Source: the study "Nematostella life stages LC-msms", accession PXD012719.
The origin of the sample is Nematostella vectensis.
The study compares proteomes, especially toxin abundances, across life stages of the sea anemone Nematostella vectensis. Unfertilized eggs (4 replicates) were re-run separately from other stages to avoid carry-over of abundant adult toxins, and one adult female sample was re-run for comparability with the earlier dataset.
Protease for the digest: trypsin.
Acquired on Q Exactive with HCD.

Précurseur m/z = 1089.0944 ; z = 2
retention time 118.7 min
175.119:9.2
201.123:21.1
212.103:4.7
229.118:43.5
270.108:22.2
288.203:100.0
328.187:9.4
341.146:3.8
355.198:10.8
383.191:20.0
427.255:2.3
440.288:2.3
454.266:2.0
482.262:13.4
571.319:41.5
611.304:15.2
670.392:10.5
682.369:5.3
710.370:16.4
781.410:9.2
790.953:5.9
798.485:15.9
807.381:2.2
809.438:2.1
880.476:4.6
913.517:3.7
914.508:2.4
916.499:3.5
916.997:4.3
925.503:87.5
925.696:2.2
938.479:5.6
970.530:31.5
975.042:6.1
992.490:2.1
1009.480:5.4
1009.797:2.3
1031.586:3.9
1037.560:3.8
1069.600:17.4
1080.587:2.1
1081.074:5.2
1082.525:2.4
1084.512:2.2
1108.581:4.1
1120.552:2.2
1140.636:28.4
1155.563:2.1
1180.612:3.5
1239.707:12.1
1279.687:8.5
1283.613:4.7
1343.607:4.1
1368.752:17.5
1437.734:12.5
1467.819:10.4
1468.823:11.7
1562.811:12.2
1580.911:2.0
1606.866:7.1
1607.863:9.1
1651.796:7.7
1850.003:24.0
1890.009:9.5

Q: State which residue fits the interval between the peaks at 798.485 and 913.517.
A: Peak-to-peak difference 115.032; matches aspartate (D), residue mass 115.027.

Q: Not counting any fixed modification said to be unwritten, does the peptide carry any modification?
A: No modification to report.

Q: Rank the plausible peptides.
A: DLVPGDIVEVAVGDKVPADIR [99%]

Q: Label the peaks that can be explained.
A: y2 288.203; y18 2+ 925.503; b2 229.118; y5 571.319; y9 970.530; y11 1140.636; y18 1850.003; int. PGD 270.108; a2 201.123; int. PGDI 383.191; y13 1368.752; y10 1069.600; b7 710.370; y7 798.485; int. PGDIVE 611.304; b5 482.262; y12 1239.707; y14 13C 1468.823; y6 670.392; y14 1467.819; b19 1890.009; b3 328.187; y1 175.119; b16 13C 1607.863; b16 1606.866; y19 2+ 975.042; y15 2+ 790.953; b9 938.479; y18-NH3 2+ 916.997; b11 1108.581; y20 2+ 1031.586; b10 1037.560; y8 913.517; y18-H2O 2+ 916.499; b8 809.438; parent-NH3 2+ 1080.587; a5 454.266; y15 1580.911

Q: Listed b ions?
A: b2, b3, b5, b7, b8, b9, b10, b11, b16 and b19.

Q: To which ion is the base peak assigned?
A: m/z 288.203 is due to y2, that is, the last 2 residues (IR), charge 1+.

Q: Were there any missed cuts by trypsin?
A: Uncut after K15; total 1.